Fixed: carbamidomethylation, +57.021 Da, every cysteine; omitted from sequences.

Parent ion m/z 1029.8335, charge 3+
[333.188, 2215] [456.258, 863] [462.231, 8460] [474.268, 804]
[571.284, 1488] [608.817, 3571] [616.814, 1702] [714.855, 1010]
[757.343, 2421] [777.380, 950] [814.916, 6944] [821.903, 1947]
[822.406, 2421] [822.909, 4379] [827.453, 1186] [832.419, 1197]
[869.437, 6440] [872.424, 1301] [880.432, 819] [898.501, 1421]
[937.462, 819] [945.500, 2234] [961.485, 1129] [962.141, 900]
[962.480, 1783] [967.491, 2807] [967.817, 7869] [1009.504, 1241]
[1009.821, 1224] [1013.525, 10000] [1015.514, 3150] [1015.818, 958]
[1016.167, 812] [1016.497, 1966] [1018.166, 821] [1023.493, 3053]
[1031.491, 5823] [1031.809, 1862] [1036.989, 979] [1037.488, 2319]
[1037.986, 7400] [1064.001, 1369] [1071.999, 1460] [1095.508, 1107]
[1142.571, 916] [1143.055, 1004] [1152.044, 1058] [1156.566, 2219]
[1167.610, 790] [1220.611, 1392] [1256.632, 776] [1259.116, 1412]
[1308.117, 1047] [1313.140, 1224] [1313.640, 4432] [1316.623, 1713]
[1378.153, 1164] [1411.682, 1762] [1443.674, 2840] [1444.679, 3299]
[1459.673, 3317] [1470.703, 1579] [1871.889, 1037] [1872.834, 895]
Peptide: GELRDTILDW(ox)EDSLPDRDLALADEASR (fair, 75%)
Observed mass: 3086.479 Da
Ions assigned:
333.188  y3
456.258  b4
462.231  y4
571.284  b5
608.817  y11++
714.855  y13++
814.916  y15++
832.419  y8
872.424  y16++
898.501  b8
945.500  y9
967.817  y25+++
1013.525  b9
1037.986  y18++
1071.999  b18++
1095.508  y19++
1152.044  y20++
1220.611  b21++
1259.116  y22++
1308.117  y23-NH3++
1313.640  b23++
1316.623  y23++
1378.153  b24++
1411.682  y13-NH3
1459.673  b12
1871.889  b16

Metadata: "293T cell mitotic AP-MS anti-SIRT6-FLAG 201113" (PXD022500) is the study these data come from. This sample is of Homo sapiens origin. The study asks how SIRT6 and the anaphase-promoting complex (APC/C) regulate each other during mitosis. HEK293T cells stably expressing FLAG-tagged SIRT6 or an empty vector were arrested in mitosis with paclitaxel, and anti-FLAG immunoprecipitates were analysed by affinity purification mass spectrometry to find SIRT6 interaction partners. The proteins were cleaved with trypsin. Run on Q Exactive HF, fragmented with HCD.